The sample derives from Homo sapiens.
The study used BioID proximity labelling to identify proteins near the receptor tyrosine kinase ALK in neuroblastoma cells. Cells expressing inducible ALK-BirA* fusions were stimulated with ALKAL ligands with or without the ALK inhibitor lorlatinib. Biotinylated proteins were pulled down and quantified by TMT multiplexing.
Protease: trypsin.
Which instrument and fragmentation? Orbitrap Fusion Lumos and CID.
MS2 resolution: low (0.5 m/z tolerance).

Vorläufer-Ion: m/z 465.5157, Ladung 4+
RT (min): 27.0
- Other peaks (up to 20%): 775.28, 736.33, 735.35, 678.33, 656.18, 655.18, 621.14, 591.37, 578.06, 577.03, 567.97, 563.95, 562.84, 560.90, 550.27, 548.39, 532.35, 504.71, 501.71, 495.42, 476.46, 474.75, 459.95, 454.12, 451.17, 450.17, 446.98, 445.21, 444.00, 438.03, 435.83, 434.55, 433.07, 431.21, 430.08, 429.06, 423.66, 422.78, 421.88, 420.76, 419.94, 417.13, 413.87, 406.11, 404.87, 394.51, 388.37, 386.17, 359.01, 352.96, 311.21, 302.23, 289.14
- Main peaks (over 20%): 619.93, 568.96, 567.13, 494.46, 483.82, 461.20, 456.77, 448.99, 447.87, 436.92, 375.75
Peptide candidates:
1. (+304.21)-GSTAGGHGPERPK(+304.21) (99%)
Mods: a TMTpro tag on the N-terminus and a TMTpro tag on K13 | Elemental formula: C67[13C]14H133N21[15N]4O24 | Mass error: +1.6 ppm | Share of listed intensity explained: 29% | Bonds covered: 6 of 12 | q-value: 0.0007 | Protein: Anoctamin-8 (ANO8, Q9HCE9) | Organism: Homo sapiens
Ion assignments:
494.46 y6++
436.92 b7++
375.75 y7+++
619.93 y9++
461.20 p-H2O++++
413.87 y9+++
562.84 y7++
548.39 y2
550.27 b3
735.35 b6
736.33 b6 isotope
678.33 b5